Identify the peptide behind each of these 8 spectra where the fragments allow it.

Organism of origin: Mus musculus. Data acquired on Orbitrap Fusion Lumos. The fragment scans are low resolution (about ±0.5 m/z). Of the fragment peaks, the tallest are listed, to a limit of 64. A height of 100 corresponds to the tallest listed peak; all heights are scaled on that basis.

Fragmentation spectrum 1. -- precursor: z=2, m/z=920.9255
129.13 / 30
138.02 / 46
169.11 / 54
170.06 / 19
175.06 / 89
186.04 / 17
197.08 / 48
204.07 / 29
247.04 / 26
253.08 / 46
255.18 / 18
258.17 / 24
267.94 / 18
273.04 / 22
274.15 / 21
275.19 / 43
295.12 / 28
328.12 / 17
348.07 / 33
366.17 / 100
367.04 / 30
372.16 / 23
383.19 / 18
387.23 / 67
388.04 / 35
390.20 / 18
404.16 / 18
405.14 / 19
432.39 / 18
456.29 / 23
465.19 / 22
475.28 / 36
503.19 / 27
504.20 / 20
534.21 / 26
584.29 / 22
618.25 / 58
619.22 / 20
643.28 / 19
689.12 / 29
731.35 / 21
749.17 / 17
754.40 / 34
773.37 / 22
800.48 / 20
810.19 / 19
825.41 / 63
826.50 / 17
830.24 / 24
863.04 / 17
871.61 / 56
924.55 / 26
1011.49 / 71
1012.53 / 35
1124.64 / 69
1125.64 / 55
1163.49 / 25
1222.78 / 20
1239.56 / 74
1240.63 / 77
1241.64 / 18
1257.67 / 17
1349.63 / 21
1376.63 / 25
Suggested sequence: none found
Observed mass: 1839.836 Da

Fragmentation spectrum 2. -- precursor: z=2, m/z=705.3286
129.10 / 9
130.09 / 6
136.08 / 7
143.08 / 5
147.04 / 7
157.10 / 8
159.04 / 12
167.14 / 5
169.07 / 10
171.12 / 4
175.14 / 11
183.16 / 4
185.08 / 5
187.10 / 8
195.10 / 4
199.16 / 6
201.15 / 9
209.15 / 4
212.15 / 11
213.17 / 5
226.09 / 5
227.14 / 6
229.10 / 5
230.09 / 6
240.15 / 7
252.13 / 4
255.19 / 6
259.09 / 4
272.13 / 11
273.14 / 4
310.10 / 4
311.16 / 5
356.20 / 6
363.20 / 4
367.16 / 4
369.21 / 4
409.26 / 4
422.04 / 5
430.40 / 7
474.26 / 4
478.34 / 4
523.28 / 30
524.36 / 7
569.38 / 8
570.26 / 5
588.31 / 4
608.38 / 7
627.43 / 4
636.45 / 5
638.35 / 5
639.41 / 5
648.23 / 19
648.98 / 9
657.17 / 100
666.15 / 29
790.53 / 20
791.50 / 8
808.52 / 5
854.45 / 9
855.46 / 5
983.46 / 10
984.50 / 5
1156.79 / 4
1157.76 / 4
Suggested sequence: not identified
Observed mass: 1408.643 Da

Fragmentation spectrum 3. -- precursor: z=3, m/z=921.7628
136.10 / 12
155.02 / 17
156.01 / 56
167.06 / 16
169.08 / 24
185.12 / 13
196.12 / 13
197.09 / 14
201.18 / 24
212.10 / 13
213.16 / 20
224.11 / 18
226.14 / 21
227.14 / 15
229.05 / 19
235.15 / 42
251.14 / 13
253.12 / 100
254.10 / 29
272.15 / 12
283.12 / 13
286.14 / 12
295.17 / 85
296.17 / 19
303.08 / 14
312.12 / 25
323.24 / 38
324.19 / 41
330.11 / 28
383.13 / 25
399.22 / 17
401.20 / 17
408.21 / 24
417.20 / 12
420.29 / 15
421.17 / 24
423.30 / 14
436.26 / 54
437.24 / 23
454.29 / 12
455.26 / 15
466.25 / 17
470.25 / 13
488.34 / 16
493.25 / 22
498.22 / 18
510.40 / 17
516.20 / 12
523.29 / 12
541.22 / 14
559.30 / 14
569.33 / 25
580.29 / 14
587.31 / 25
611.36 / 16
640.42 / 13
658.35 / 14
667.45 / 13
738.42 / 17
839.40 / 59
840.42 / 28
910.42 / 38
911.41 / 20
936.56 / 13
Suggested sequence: not identified
Observed mass: 2762.267 Da

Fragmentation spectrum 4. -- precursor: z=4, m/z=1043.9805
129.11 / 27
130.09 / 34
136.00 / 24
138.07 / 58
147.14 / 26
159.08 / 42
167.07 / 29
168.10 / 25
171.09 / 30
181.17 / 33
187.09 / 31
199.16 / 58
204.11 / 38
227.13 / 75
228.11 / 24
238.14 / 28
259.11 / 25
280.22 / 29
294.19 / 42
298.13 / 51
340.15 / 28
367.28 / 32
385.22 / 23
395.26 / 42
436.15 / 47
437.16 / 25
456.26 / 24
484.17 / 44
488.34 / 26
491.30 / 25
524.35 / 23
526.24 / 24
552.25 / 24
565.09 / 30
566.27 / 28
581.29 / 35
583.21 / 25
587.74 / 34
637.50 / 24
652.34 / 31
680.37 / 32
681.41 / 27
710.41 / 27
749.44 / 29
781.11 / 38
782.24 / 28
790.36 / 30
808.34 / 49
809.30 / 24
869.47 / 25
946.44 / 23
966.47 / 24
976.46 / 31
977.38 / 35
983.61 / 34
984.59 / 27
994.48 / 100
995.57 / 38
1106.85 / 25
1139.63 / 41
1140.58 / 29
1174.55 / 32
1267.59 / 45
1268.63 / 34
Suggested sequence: no peptide assigned
Observed mass: 4171.893 Da

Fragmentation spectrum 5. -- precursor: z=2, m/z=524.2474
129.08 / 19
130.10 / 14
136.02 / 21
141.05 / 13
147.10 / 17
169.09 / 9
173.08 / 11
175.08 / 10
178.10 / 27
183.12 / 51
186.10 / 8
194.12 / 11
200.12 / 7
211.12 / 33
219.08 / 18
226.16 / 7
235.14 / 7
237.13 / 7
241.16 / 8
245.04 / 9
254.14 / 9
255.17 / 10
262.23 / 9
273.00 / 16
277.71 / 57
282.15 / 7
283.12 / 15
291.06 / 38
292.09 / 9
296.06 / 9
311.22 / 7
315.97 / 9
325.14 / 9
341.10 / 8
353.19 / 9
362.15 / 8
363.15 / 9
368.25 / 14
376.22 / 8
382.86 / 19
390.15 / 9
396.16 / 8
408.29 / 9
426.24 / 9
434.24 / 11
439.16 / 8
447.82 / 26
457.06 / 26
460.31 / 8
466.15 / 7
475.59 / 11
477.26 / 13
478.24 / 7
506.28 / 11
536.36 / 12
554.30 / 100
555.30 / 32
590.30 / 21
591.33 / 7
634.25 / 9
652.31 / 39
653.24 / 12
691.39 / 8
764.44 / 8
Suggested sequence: GGAPLPPS(+79.97)GSK (likely, 65%); alternatively GGAPLPPSGS(+79.97)K (unlikely, 35%)
Positional isomers that this scan does not fully resolve.
Observed mass: 1046.480 Da
Labelled peaks (top candidate): 129.08 [y1-H2O], 147.10 [y1], 186.10 [b3], 255.17 [a4], 277.71 [y6-H3PO4++], 283.12 [b4], 291.06 [y3], 396.16 [b5], 554.30 [y6-H3PO4], 590.30 [b7], 591.33 [b7 isotope], 634.25 [y6-H2O], 652.31 [y6], 653.24 [y6 isotope], 764.44 [y8-H3PO4]

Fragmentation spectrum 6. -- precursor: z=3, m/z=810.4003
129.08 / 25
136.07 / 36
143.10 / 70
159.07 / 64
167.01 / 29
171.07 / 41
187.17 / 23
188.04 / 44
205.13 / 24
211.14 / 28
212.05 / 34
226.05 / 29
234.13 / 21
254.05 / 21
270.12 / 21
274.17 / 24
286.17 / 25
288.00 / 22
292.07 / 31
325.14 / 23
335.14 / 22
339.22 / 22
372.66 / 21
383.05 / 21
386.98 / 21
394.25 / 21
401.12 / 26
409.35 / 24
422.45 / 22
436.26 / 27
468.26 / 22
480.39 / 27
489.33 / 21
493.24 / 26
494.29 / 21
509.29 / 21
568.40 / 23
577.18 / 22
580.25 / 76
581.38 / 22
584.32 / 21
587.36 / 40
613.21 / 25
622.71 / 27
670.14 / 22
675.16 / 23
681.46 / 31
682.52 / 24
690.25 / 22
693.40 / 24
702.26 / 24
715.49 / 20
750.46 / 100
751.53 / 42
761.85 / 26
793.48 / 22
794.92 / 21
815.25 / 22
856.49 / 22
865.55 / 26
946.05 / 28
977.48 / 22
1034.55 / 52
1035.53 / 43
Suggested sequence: unknown
Observed mass: 2428.179 Da

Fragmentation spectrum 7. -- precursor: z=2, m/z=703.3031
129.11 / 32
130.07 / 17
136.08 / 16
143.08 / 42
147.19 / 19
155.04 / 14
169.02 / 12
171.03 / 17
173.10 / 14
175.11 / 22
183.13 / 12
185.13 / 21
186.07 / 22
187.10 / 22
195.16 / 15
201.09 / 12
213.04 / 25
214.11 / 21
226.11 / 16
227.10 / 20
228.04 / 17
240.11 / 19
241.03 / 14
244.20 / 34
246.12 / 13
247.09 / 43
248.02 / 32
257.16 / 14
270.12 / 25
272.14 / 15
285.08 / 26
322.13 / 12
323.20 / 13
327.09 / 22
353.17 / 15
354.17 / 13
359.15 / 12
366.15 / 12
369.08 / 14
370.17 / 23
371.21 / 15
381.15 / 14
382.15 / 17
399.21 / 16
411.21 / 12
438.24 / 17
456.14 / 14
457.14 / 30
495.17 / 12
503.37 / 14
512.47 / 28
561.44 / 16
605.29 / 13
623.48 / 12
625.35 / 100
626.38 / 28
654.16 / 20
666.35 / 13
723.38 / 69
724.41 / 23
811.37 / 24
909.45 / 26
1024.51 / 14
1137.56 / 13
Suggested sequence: GLGGPDGEPASGS(+79.97)PK (probable, 90%); alternatively GLGGPDGEPAS(+79.97)GSPK (unlikely, 10%)
Positional isomers that this scan does not fully resolve.
Chemical formula: C55H89N16O25P
Cleavages seen: 8 of 14
Observed mass: 1404.592 Da
Order taken from the database: G1-L2, G7-E8, P9-G12
Labelled peaks (top candidate): 129.11 [y1-H2O], 143.08 [a2], 147.19 [y1], 171.03 [b2], 244.20 [y2], 257.16 [a4], 285.08 [b4], 370.17 [y4-H3PO4], 382.15 [b5], 411.21 [y3], 561.44 [y11++], 625.35 [y7-H3PO4], 723.38 [y7], 724.41 [y7 isotope], 811.37 [y9-H3PO4], 909.45 [y9], 1024.51 [y10], 1137.56 [y13-H3PO4]

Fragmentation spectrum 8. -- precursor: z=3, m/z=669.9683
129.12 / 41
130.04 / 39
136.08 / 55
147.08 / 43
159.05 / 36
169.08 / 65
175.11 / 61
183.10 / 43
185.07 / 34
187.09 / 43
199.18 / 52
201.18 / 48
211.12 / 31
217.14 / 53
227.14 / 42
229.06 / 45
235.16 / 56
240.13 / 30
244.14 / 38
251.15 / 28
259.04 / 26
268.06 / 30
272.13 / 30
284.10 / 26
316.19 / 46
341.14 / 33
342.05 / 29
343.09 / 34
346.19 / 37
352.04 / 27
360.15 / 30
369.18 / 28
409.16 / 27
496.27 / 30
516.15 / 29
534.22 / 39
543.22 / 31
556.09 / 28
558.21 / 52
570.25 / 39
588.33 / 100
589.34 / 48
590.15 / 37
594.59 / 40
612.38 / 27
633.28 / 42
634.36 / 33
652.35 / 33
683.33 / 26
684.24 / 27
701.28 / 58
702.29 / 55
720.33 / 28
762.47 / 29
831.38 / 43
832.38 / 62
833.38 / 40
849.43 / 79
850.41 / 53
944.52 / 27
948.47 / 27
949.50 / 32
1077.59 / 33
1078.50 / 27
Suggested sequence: no peptide assigned
Observed mass: 2006.883 Da